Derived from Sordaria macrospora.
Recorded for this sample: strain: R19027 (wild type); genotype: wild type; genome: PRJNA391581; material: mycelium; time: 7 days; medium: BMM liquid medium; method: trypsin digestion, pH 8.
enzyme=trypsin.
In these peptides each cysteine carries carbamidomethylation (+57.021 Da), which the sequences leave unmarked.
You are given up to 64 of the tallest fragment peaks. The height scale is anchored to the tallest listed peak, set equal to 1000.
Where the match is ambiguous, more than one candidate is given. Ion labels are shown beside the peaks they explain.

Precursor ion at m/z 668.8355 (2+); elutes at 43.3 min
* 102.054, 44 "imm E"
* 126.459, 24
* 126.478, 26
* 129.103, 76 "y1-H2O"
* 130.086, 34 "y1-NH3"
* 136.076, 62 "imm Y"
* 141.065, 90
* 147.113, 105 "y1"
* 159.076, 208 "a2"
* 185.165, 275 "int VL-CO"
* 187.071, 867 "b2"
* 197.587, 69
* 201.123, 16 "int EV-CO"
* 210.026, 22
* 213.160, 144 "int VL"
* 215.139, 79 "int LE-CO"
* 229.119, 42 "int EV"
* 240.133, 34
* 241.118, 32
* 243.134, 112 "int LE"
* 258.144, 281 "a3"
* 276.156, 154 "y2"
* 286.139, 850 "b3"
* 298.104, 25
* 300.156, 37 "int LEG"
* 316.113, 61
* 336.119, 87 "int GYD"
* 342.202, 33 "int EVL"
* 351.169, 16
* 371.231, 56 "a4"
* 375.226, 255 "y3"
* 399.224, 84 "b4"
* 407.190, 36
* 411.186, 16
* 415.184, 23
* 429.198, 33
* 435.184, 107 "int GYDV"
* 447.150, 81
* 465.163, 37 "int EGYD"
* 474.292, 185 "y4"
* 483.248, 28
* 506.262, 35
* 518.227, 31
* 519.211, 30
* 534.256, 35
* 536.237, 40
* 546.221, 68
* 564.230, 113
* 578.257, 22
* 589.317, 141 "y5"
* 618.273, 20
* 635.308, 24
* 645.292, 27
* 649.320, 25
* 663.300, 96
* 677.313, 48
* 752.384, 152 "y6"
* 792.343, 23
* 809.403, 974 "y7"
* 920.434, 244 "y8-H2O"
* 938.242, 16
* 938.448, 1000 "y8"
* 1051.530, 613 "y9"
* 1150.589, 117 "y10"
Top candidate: GEVLEGYDVVEK
Estimated confidence: high, 99%
Mods: none
Molecular formula: C59H93N13O22
Theoretical neutral mass: 1335.6558 Da
Intensity explained: 85%
Bond coverage: 10 of 11
Protein match: Peptidyl-prolyl cis-trans isomerase (SMACR_07541, A0A8S8ZZB6)
Protein positions: 161-172
Neutral mass: 1335.656 Da
Order not shown by the fragments: G1-E2